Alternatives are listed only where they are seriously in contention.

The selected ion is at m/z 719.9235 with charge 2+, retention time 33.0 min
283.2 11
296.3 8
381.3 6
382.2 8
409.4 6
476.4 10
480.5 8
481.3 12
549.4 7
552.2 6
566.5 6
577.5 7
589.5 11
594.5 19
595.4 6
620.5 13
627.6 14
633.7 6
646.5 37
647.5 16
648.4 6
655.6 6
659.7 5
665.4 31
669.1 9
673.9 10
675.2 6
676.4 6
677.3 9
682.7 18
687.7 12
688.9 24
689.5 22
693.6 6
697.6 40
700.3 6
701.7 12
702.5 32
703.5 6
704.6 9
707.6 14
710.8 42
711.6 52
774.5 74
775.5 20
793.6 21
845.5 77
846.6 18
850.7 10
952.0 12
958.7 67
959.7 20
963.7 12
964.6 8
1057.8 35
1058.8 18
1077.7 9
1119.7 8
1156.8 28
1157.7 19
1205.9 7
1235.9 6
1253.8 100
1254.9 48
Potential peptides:
1. [Carbamidomethyl]-KPVVLAGAGINQSK (65%)
2. K[Carbamidomethyl]PVVLAGAGINQSK (25%)
Species: Staphylococcus aureus; Observed mass: 1437.832 Da
Interpreted peaks (first sequence): 283.2 [b2], 382.2 [b3], 476.4 [y4], 481.3 [b4], 566.5 [a5], 577.5 [b5-17], 589.5 [y5], 594.5 [b5], 595.4 [b5 iso1], 627.6 [y13^2+], 646.5 [y6], 665.4 [b6], 704.6 [b7-18], 710.8 [p-18^2+], 774.5 [y8], 775.5 [y8 iso1], 793.6 [b8], 845.5 [y9], 846.6 [y9 iso1], 850.7 [b9], 958.7 [y10], 959.7 [y10 iso1], 963.7 [b10], 964.6 [b10 iso1], 1057.8 [y11], 1058.8 [y11 iso1], 1077.7 [b11], 1156.8 [y12], 1157.7 [y12 iso1], 1205.9 [b12], 1235.9 [y13-18], 1253.8 [y13], 1254.9 [y13 iso1]

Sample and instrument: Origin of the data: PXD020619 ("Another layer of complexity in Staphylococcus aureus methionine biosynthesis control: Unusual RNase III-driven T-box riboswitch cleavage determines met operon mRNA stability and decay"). Sampled organism(s): Staphylococcus aureus subsp. aureus str. Newman. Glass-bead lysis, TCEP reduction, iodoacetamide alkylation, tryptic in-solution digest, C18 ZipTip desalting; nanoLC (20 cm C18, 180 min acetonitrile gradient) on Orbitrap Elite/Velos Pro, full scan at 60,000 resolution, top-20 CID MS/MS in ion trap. Sample details: strain: Newman; material: cells; medium: chemically defined medium without methionine; treatment: methionine addition after methionine deprivation; dose: 10 mM methionine; time: 60 min after methionine addition; method: Orbitrap Elite, label-free. Digestion of the proteins employed trypsin. These are CID spectra. Expect fragment mass errors of up to 0.5 m/z.